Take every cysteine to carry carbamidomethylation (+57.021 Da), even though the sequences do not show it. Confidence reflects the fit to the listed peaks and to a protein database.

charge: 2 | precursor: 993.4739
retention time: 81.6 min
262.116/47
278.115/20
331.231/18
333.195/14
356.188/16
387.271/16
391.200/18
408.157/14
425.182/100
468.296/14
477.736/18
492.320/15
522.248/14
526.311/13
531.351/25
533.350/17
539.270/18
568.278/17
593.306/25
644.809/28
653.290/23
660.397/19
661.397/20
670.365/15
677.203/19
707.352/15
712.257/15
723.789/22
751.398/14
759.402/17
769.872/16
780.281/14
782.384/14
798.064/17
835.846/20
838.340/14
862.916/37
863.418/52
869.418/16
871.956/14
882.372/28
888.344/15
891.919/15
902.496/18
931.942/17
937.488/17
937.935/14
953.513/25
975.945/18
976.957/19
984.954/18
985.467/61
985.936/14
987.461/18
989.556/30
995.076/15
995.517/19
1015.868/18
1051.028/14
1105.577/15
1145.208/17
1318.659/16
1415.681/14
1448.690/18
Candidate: FNYLDNDDSELESLIAK
ID confidence: 99%
Precursor mass error: +3.4 ppm
Bonds covered: 9 of 16
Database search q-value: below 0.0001
Measured neutral mass: 1984.933 Da
Peak labels:
425.182 → b3
863.418 → y15^2+ isotope
262.116 → b2
862.916 → y15^2+
989.556 → y9
882.372 → b7
531.351 → y5
653.290 → b5
660.397 → y6
984.954 → p-17^2+
1448.690 → y13
391.200 → int(NYL)
331.231 → y3
408.157 → b3-17

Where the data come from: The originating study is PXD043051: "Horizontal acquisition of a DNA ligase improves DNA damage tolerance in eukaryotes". The material is from Adineta vaga. Recorded for this sample: material: whole animal soluble protein extract. The proteins had been digested by trypsin. Acquired on timsTOF Pro.